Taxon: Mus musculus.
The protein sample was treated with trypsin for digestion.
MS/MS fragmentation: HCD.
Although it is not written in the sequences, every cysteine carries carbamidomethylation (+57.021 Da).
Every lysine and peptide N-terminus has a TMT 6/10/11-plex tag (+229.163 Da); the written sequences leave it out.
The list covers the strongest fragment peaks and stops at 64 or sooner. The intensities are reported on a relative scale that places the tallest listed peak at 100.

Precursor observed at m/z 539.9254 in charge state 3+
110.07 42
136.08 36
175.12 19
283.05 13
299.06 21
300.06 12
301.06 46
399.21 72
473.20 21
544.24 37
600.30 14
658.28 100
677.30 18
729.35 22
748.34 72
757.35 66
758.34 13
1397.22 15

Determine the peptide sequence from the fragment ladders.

Neutral precursor mass: 1616.754 Da, from m/z 539.9254 at charge 3+.

From the C-terminus, the y series, with water plus one proton (19.018) as its origin:
y1 175.12: +156.10 = R
y3 399.21: +224.09 = maybe H + S; order not shown
y5 677.30: +278.09 = maybe D + Y, or F + M, or M + M(+15.99); order not shown
y6 748.34: +71.04 = A
MH+ minus the last y ion: 869.42 = a gap that this step does not resolve

b series, reading in from the N-terminus, initial value a proton (1.007):
b1 473.20: +472.19 = Y(+79.97) with the terminal +229.16
b2 544.24: +71.04 = A
b3 658.28: +114.04 = N
b4 757.35: +99.07 = V

b 757.35 plus y 748.34 differs from the neutral mass plus two protons by 113.08 = L/I

The steps fix Y[Phospho]ANVLA[gap 278.09][gap 224.09]R, where a mass stands for residues that they leave open. L is written for L/I.

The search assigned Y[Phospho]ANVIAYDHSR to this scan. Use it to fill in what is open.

YD accounts for the 278.09 gap (calc. 278.090).
HS accounts for the 224.09 gap (calc. 224.091).
Calculated mass 1616.755 Da; observed 1616.754 Da.

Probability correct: 99%
Matched peaks: 110.07 (imm H) | 136.08 (imm Y) | 175.12 (y_1) | 399.21 (y_3) | 473.20 (b_1) | 544.24 (b_2) | 658.28 (b_3) | 677.30 (y_5) | 729.35 (a_4) | 748.34 (y_6) | 757.35 (b_4)